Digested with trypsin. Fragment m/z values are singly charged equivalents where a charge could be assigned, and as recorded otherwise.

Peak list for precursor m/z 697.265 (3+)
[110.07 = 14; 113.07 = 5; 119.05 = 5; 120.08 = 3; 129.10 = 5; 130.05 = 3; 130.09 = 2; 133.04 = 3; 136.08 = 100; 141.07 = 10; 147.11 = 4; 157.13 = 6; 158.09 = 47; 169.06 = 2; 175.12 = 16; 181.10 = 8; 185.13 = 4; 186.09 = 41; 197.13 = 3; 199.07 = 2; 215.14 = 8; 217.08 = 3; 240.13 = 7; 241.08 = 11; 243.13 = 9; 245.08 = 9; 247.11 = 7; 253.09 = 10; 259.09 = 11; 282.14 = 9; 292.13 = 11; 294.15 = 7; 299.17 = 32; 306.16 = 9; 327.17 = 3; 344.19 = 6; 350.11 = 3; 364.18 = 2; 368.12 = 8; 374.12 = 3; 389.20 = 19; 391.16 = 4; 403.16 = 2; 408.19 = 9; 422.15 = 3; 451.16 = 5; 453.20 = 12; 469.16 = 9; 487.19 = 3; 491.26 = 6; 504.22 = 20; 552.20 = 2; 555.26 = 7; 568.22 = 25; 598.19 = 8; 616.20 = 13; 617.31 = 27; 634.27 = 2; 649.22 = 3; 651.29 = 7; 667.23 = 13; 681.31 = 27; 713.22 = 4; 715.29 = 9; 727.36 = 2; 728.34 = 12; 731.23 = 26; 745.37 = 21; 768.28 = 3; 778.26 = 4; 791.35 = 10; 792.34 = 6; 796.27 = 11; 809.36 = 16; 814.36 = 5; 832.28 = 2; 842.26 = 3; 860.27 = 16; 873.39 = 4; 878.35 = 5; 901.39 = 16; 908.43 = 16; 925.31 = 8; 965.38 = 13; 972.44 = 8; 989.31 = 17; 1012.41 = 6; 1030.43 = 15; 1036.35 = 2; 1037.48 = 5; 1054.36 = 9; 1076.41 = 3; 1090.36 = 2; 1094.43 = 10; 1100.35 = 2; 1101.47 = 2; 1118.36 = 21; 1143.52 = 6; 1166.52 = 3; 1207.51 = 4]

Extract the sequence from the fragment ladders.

At charge 3+, a precursor m/z of 697.265 gives a neutral mass of 2088.773 Da.

y fragments, read from the C-terminus, starting with one water and one proton (19.018):
y1 175.12: +156.10 = R
y2 306.16: +131.04 = M
y3 453.20: +147.04 = M(+15.99)
y4 568.22: +115.02 = D
y5 681.31: +113.09 = L/I
y6 809.36: +128.05 = Q
y8 1101.47: +292.11 = perhaps E + Y (order unknown)
From the last y ion up to MH+: 988.31 = a stretch of undetermined residues

b ions: N-terminus first, starting mass one proton (1.007):
b2 253.09: +252.08 = perhaps D + H (order unknown)
b3 368.12: +115.03 = D
b4 469.16: +101.04 = T
b5 616.20: +147.04 = M(+15.99)
b6 731.23: +115.03 = D
b7 860.27: +129.04 = E
b8 989.31: +129.04 = E
b9 1118.36: +129.05 = E

Joining the ladders at b 1118.36 and y 809.36: 163.07 = Y

Putting the steps together: (252.08 Da)DTM(+15.99)DEEEYQLDM(+15.99)MR. This is not a full sequence. L stands for leucine or isoleucine, which have the same mass.

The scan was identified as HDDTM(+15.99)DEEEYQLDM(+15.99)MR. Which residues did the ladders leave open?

252.08 = HD (calculated 252.086)
The peptide's calculated mass is 2088.771 Da.

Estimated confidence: probable, 90%
Not ruled out: HDDTM(+15.99)DEEEYQLDMM(+15.99)R, unlikely, 5%
Fragment matches, taking the likeliest candidate:
175.12 → y1
306.16 → y2
453.20 → y3
568.22 → y4
681.31 → y5
809.36 → y6
1101.47 → y8
253.09 → b2
368.12 → b3
469.16 → b4
616.20 → b5
731.23 → b6
860.27 → b7
989.31 → b8
1118.36 → b9
158.09 → y1-17
389.20 → y3-64
504.22 → y4-64
617.31 → y5-64
745.37 → y6-64
791.35 → y6-18
792.34 → y6-17
908.43 → y7-64
1166.52 → y9-64
350.11 → b3-18
451.16 → b4-18
552.20 → b5-64
598.19 → b5-18
667.23 → b6-64
713.22 → b6-18
796.27 → b7-64
842.26 → b7-18
925.31 → b8-64
1054.36 → b9-64
1100.35 → b9-18
832.28 → a7
1090.36 → a9
199.07 → internal DT-18
217.08 → internal DT
241.08 → internal EE-18
245.08 → internal DE
259.09 → internal EE
292.13 → internal YQ
374.12 → internal DEE
110.07 → Imm-H
136.08 → Imm-Y